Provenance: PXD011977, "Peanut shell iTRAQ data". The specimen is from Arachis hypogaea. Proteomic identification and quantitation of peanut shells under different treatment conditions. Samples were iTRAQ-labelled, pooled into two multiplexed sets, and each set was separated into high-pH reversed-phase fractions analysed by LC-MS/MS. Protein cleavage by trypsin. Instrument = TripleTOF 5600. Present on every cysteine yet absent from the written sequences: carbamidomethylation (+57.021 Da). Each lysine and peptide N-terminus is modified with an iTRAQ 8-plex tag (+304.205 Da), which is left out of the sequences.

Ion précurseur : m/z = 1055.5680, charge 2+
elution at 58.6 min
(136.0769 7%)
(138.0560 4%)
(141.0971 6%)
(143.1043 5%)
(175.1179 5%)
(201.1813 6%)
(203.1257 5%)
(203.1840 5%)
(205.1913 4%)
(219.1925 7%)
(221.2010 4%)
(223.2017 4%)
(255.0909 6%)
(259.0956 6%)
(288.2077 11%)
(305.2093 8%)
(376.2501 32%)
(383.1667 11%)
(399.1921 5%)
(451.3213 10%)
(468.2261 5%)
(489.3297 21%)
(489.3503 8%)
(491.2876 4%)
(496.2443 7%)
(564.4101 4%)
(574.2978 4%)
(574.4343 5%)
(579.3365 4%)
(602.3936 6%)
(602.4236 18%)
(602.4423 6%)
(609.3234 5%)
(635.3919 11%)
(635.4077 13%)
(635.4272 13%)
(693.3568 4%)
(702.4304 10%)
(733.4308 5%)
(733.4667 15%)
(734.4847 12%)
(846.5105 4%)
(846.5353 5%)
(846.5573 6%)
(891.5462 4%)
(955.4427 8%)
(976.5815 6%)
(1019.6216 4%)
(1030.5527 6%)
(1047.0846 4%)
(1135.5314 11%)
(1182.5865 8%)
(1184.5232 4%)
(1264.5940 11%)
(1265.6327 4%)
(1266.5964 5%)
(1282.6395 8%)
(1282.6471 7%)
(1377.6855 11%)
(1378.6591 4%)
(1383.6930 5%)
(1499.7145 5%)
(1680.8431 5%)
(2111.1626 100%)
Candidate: ALIMIEAWGESTSELR - near certain, 99%
Chemical formula: C86[13C]7H152N23[15N]O29S; Precursor mass error: +6.2 ppm; Precursor neutral mass: 2109.121 Da; Order not fixed by the main ion series: A7-E14
Labelled peaks: 376.2501 b1; 489.3297 b2; 602.4236 b3; 733.4667 b4; 288.2077 y2; 1264.5940 y11; 1135.5314 y10; 1377.6855 y12; 175.1179 y1; 846.5353 b5; 574.4343 a3